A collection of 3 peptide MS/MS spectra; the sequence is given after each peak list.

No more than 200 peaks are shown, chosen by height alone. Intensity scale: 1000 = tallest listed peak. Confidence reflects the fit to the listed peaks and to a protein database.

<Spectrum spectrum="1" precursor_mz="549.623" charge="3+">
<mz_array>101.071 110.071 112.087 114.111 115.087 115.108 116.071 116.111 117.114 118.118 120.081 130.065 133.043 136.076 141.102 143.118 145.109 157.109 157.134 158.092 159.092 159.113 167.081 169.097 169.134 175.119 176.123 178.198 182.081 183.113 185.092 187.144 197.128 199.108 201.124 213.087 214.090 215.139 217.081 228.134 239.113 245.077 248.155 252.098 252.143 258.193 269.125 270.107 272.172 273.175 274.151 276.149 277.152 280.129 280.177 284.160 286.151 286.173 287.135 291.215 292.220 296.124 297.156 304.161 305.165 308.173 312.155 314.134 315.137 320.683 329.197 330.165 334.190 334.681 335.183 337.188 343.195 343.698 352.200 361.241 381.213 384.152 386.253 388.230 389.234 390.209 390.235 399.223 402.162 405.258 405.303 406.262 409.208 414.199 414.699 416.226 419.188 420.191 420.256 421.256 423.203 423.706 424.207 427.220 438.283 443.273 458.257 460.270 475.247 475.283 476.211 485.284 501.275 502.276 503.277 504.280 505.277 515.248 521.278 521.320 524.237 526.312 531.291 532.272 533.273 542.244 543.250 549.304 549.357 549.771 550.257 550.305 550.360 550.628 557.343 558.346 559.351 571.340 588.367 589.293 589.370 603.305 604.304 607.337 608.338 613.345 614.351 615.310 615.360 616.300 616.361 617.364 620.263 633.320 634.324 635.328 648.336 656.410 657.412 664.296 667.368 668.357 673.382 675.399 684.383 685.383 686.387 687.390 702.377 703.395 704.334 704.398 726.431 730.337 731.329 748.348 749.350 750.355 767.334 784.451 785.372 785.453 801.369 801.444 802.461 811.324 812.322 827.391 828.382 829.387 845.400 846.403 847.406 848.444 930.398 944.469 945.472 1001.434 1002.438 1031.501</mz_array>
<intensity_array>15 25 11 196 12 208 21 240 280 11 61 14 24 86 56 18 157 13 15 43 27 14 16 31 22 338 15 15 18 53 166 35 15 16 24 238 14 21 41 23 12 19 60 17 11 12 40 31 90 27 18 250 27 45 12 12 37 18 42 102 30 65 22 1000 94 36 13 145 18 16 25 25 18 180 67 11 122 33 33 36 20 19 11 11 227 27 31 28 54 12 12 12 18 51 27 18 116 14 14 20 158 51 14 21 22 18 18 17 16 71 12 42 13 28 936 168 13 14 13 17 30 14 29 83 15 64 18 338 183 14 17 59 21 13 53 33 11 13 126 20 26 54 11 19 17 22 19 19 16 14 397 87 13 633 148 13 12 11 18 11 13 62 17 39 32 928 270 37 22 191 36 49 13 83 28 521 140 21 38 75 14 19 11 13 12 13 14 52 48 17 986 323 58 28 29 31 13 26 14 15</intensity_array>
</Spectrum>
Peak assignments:
112.087,immonium R-NH3
114.111,reporter ion
115.108,reporter ion
116.111,reporter ion
117.114,reporter ion
118.118,reporter ion iso1
145.109,intact tag
157.109,y1-H2O
158.092,y1-NH3
169.134,internal VP-CO
175.119,y1
176.123,y1 iso1
183.113,internal LS-H2O
185.092,internal PD-CO
187.144,internal TI-CO
197.128,internal VP
201.124,internal LS
213.087,internal PD
214.090,internal PD iso1
215.139,internal TI
217.081,internal DT
228.134,internal IN
245.077,internal DE
248.155,a1
276.149,b1
277.152,b1 iso1
284.160,internal SVP
286.151,y2-H2O
287.135,y2-NH3
296.124,internal PDT-H2O
304.161,y2
305.165,y2 iso1
312.155,internal VPD
314.134,internal PDT
315.137,internal PDT iso1
330.165,internal DTI
361.241,a2
389.234,b2
390.235,b2 iso1
402.162,y3-NH3
414.199,y7-H2O++
414.699,y7-H2O++ iso1
419.188,y3
420.191,y3 iso1
423.203,y7++
423.706,y7++ iso1
424.207,y7++ iso2
427.220,internal PDTI
475.283,a3
503.277,b3
504.280,b3 iso1
515.248,y4-NH3
532.272,y4
533.273,y4 iso1
542.244,internal PDTID
543.250,internal PDTID iso1
588.367,a4
589.370,a4 iso1
615.310,y5-H2O
616.300,y5-NH3
616.361,b4
617.364,b4 iso1
633.320,y5
634.324,y5 iso1
635.328,y5 iso2
675.399,a5
685.383,b5-H2O
686.387,b5-H2O iso1
687.390,b5-H2O iso2
703.395,b5
704.398,b5 iso1
730.337,y6-H2O
748.348,y6
749.350,y6 iso1
750.355,y6 iso2
784.451,b6-H2O
785.453,b6-H2O iso1
802.461,b6
827.391,y7-H2O
845.400,y7
846.403,y7 iso1
847.406,y7 iso2
944.469,y8
945.472,y8 iso1
1031.501,y9
Plausible peptides:
1) (+144.10)-MINLSVPDTIDER [almost certain]
Theoretical neutral mass: 1645.8467 Da

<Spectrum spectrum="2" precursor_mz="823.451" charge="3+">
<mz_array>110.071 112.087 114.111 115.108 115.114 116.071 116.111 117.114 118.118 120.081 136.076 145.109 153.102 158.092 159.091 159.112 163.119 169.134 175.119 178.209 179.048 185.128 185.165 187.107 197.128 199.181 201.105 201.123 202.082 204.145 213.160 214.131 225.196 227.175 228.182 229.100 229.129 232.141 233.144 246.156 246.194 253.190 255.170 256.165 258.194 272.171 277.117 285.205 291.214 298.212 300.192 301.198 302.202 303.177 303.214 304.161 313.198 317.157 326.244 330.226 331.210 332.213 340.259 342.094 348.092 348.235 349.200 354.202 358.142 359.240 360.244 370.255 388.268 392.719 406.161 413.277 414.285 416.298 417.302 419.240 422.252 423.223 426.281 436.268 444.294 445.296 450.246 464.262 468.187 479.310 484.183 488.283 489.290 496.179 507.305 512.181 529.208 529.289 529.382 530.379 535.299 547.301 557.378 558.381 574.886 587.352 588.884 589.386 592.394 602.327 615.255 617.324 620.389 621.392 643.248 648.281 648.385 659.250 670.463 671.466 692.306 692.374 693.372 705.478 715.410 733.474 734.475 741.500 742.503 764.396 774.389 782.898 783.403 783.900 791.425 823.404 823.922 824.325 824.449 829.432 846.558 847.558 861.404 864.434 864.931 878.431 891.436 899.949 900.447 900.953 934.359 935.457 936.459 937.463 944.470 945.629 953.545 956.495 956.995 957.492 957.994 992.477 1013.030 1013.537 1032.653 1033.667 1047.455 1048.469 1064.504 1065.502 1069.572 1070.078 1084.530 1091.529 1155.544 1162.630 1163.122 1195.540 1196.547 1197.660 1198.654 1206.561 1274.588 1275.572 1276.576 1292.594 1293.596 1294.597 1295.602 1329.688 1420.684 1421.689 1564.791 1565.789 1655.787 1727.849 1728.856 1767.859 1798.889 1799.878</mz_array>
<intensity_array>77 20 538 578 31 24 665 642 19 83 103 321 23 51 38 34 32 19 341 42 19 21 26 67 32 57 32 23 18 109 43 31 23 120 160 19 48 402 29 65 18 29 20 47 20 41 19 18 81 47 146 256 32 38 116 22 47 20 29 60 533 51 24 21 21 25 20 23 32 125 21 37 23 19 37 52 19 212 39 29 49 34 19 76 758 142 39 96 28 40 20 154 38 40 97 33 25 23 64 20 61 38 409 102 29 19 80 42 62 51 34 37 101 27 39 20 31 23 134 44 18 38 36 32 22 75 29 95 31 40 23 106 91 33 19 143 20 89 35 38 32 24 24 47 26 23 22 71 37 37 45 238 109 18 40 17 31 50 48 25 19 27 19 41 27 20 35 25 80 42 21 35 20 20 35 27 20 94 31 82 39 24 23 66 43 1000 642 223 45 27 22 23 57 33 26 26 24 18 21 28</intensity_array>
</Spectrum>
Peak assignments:
112.087,immonium R-NH3
114.111,reporter ion
115.108,reporter ion
115.114,reporter ion
116.111,reporter ion
117.114,reporter ion
118.118,reporter ion iso1
120.081,immonium F
136.076,immonium Y
145.109,intact tag
158.092,y1-NH3
175.119,y1
185.128,internal LA
185.165,internal VL-CO
199.181,internal LL-CO
201.105,internal PM-CO
204.145,a1
213.160,internal VL
227.175,internal LL
229.100,internal PM
229.129,y2-NH3
232.141,b1
233.144,b1 iso1
246.156,y2
277.117,internal FE
298.212,internal LLA
303.214,a2
313.198,b2-H2O
326.244,internal VLL
331.210,b2
332.213,b2 iso1
340.259,internal LLL
358.142,internal PME
359.240,y3
360.244,y3 iso1
370.255,internal K(+144.10)P
406.161,internal FEE
416.298,a3
417.302,a3 iso1
426.281,b3-H2O
436.268,internal YK(+144.10)
444.294,b3
445.296,b3 iso1
488.283,y4
489.290,y4 iso1
507.305,internal AYK(+144.10)
529.208,internal PMEGN
529.382,a4
557.378,b4
558.381,b4 iso1
588.884,b8++
589.386,b8++ iso1
617.324,y5
620.389,internal LAYK(+144.10)
621.392,internal LAYK(+144.10) iso1
670.463,b5
671.466,b5 iso1
741.500,b6
742.503,b6 iso1
764.396,y6
774.389,y12-NH3++
782.898,y12++
783.403,y12++ iso1
783.900,y12++ iso2
861.404,y7-NH3
864.434,y13++
864.931,y13++ iso1
878.431,y7
891.436,y14-NH3++
899.949,y14++
900.447,y14++ iso1
900.953,y14++ iso2
935.457,y8
936.459,y8 iso1
937.463,y8 iso2
956.495,y15++
956.995,y15++ iso1
957.492,y15++ iso2
957.994,y15++ iso3
1013.030,y16++
1013.537,y16++ iso1
1064.504,y9
1065.502,y9 iso1
1069.572,y17++
1070.078,y17++ iso1
1195.540,y10
1196.547,y10 iso1
1274.588,y11-H2O
1275.572,y11-NH3
1276.576,y11-NH3 iso1
1292.594,y11
1293.596,y11 iso1
1294.597,y11 iso2
1295.602,y11 iso3
1564.791,y12
1565.789,y12 iso1
1727.849,y13
1728.856,y13 iso1
1798.889,y14
1799.878,y14 iso1
Plausible peptides:
1) (+144.10)-SVLLLAYK(+144.10)PMEGNFEEIAR [almost certain]
Theoretical neutral mass: 2467.3389 Da

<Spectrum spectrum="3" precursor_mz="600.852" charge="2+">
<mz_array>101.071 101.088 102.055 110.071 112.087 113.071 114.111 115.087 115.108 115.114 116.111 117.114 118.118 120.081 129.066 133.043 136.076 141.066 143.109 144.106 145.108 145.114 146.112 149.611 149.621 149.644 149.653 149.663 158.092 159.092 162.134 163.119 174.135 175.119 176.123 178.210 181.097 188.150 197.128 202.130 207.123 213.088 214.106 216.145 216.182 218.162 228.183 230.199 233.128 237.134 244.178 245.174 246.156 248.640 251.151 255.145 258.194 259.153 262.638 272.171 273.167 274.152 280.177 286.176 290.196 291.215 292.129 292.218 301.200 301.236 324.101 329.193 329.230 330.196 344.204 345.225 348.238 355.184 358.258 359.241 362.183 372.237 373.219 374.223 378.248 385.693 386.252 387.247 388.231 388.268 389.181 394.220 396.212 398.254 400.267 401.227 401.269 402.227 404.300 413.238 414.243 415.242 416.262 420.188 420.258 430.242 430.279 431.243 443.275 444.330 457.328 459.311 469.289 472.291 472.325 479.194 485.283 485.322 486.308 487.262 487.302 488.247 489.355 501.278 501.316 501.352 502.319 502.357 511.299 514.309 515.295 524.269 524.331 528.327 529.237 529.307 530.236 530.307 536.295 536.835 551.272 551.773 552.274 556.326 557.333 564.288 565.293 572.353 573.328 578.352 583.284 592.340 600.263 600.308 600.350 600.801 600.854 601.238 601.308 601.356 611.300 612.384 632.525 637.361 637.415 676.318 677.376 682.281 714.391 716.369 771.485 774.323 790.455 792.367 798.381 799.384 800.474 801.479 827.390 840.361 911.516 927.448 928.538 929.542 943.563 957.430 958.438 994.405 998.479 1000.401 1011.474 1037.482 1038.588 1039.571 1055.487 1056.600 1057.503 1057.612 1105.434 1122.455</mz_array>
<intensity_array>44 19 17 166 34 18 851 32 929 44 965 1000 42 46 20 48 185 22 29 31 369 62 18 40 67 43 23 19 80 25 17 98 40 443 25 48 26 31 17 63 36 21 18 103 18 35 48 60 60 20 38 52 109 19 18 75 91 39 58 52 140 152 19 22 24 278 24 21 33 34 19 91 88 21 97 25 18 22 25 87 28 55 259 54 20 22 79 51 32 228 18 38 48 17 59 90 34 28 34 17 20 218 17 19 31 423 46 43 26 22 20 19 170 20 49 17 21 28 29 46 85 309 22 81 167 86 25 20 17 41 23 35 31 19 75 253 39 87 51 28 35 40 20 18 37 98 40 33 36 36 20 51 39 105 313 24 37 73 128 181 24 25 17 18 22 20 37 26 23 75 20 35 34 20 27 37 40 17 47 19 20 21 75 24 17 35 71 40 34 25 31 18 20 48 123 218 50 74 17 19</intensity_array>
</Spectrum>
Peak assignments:
101.071,immonium Q
110.071,immonium H
112.087,immonium R-NH3
114.111,reporter ion
115.108,reporter ion
115.114,reporter ion
116.111,reporter ion
117.114,reporter ion
118.118,reporter ion iso1
136.076,immonium Y
145.108,intact tag
146.112,intact tag iso1
158.092,y1-NH3
175.119,y1
176.123,y1 iso1
245.174,a1
273.167,b1
394.220,y3-NH3
401.227,b2
402.227,b2 iso1
524.331,y4
536.295,a3
564.288,b3
565.293,b3 iso1
592.340,precursor-NH3++
600.854,precursor++
637.415,y5
677.376,b4
790.455,b5
800.474,y6
801.479,y6 iso1
911.516,y7-NH3
928.538,y7
929.542,y7 iso1
Plausible peptides:
1) (+144.10)-QQYILHVR [almost certain]
Theoretical neutral mass: 1199.6897 Da

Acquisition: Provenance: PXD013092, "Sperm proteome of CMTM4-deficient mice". Species of origin: Mus musculus. Sample details: material: sperm; itraq mix: Cmtm4 knockout and wild type. Proteolysis: trypsin. Instrument for these spectra: Q Exactive.